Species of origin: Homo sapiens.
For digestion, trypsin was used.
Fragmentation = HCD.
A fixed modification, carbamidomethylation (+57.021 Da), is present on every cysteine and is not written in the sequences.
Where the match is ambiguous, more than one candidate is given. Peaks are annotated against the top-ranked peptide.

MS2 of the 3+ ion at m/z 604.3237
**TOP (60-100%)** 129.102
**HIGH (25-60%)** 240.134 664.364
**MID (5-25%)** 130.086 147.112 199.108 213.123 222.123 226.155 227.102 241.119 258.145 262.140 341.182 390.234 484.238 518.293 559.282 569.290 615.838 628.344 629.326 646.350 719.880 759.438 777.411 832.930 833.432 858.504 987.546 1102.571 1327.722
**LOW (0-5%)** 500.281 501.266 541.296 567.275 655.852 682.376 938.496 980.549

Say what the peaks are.
* 147.112 = y1
* 262.140 = y2
* 390.234 = y3
* 518.293 = y4
* 646.350 = y5
* 759.438 = y6
* 858.504 = y7
* 987.546 = y8
* 1102.571 = y9
* 615.838 = y10 2+
* 1327.722 = y11
* 664.364 = y11 2+
* 777.411 = y13 2+
* 258.145 = b2
* 484.238 = b4
* 832.930 = b14 2+
* 129.102 = y1-H2O
* 130.086 = y1-NH3
* 500.281 = y4-H2O
* 501.266 = y4-NH3
* 628.344 = y5-H2O
* 629.326 = y5-NH3
* 655.852 = y11-NH3 2+
* 719.880 = y12-H2O 2+
* 240.134 = b2-H2O
* 241.119 = b2-NH3
* 199.108 = int. EP-CO
* 226.155 = int. PK
* 227.102 = int. EP
* 341.182 = int. PKD
* 567.275 = int. PEPKD
* 569.290 = int. PKDEV
* 682.376 = int. PKDEVL
* 833.432 = b14 2+ iso1

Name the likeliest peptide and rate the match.
1. KEPEPKDEVLQQKDK | 99%

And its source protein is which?
Microtubule-associated protein 1A (MAP1A, P78559), residues 1358 to 1372.

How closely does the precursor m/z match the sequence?
Computed m/z 604.3230, giving +1.1 ppm error.

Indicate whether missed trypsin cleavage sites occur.
Yes: after K1, K6 and K13 (3 in all).

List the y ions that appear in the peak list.
y1, y2, y3, y4, y5, y6, y7, y8, y9, y10, y11 and y13.